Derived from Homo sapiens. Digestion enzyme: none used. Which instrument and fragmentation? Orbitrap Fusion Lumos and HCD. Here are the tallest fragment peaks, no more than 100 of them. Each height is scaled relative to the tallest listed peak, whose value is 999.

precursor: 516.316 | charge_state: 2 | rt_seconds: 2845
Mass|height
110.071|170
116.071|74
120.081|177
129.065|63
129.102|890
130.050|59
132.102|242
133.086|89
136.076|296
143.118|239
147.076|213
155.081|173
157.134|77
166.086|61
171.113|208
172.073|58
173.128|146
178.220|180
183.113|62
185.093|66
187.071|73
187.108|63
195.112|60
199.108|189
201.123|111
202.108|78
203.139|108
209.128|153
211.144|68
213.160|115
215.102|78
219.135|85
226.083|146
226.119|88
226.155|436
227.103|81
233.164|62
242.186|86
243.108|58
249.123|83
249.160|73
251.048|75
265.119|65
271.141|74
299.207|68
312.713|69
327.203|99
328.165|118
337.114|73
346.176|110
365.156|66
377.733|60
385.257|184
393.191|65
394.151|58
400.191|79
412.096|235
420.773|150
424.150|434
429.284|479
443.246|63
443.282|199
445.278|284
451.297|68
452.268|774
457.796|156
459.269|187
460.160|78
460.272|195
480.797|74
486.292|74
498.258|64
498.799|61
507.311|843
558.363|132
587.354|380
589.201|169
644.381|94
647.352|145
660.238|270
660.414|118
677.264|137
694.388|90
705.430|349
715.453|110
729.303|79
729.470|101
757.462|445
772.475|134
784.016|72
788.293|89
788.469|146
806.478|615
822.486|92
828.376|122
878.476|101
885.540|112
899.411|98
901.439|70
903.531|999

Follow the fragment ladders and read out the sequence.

The precursor's neutral mass is 1030.617 Da, given m/z 516.316 and charge 2+.

Starting from water plus a proton (19.018), the y series reads from the C-terminus:
y 147.076: +128.058 = a gap, perhaps Q, or A + G
y 445.278: +298.202 = an unresolved gap
y 558.363: +113.085 = L/I
y 705.430: +147.067 = F
y 806.478: +101.048 = T
y 903.531: +97.053 = P
Gap from the last y ion to MH+: 128.09 = K

b ions: N-terminus first, starting mass one proton (1.007):
b2 226.155: +225.148 = a gap, perhaps K + P
b3 327.203: +101.048 = T
b5 587.354: +260.151 = a gap, perhaps F + L/I
b6 715.453: +128.099 = K
b7 772.475: +57.022 = G
From the last b ion to the whole peptide (MH+ - H2O): 241.14 = a gap, perhaps L/I + Q

From b 772.475, y 147.076 and the neutral mass: 113.08 = L/I

Partial sequence: KPTFLKGL[gap 128.058]. L = Leu or Ile.

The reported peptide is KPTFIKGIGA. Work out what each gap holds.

GA weighs 128.059, for the gap of 128.058.
Whole peptide: calculated 1030.618 Da, measured 1030.617.

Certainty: near certain
Ions assigned:
y9: 903.531
prec-H2O^2+: 507.311
y9^2+: 452.268
y8: 806.478
b2: 226.155
b5: 587.354
y7: 705.430
y5: 445.278
y2: 147.076
b8^2+: 443.282
Imm-F: 120.081
b2-NH3: 209.128
y8-H2O: 788.469
b7: 772.475
y6: 558.363
int. PTF-H2O: 328.165
int. PTF: 346.176
b6: 715.453
b3: 327.203
int. PTFIKG: 644.381
a3: 299.207
y2-H2O: 129.065
b7-H2O^2+: 377.733